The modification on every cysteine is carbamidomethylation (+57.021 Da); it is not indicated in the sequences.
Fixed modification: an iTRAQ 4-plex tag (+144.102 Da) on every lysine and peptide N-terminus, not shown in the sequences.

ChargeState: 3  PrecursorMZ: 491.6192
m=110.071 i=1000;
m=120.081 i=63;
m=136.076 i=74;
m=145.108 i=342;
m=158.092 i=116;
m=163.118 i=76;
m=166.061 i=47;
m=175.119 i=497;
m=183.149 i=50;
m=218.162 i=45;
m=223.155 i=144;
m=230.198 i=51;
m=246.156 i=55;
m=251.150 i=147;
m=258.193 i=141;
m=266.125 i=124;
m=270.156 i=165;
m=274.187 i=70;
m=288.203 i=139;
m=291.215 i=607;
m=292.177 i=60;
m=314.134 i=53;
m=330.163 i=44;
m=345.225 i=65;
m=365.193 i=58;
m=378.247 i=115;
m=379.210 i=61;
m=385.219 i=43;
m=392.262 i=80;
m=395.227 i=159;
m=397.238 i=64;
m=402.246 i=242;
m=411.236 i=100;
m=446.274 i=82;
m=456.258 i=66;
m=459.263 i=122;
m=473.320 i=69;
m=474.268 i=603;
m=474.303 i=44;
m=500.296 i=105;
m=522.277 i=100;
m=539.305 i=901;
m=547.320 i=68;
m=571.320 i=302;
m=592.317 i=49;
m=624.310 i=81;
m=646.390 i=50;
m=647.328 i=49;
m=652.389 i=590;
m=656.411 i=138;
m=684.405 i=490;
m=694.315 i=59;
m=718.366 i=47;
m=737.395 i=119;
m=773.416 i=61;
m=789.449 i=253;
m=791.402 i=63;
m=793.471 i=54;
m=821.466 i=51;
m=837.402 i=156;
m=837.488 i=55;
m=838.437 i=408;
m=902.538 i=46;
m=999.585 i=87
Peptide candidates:
1) ISEPLHIHQVR [very high, 99%]
PTMs: only the fixed ones
Elemental formula: C63[13C]3H109N20[15N]O17
Explained intensity: 71%
Bonds covered: 10 of 10
Protein: Acyl-coenzyme A thioesterase 9, mitochondrial (Acot9, Q9R0X4)
Residues: 30-40
Protein's organism: Mus musculus
Neutral mass: 1471.836 Da
Order not shown by the fragments: none
Assignments:
| m/z | ion |
|---|---|
| 110.071 | imm(H) |
| 145.108 | cleaved tag |
| 158.092 | y1-NH3 |
| 175.119 | y1 |
| 223.155 | LH-CO internal |
| 230.198 | a1 |
| 251.150 | LH internal |
| 258.193 | b1 |
| 266.125 | HQ internal |
| 270.156 | y4(2+) |
| 274.187 | y2 |
| 314.134 | SEP internal |
| 345.225 | b2 |
| 365.193 | HQV internal |
| 379.210 | IHQ internal |
| 385.219 | y3-NH3 |
| 395.227 | y6(2+) |
| 402.246 | y3 |
| 411.236 | b6(2+) |
| 446.274 | a3 |
| 456.258 | b3-H2O |
| 474.268 | b3 |
| 500.296 | y8(2+) |
| 522.277 | y4-NH3 |
| 539.305 | y4 |
| 571.320 | b4 |
| 652.389 | y5 |
| 656.411 | a5 |
| 684.405 | b5 |
| 789.449 | y6 |
| 793.471 | a6 |
| 821.466 | b6 |
| 902.538 | y7 |
| 999.585 | y8 |

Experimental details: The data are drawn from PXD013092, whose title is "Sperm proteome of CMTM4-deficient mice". organism=Mus musculus. The sample: material: sperm; itraq mix: Cmtm4 knockout and wild type. Protein cleavage by trypsin. Recorded on Q Exactive.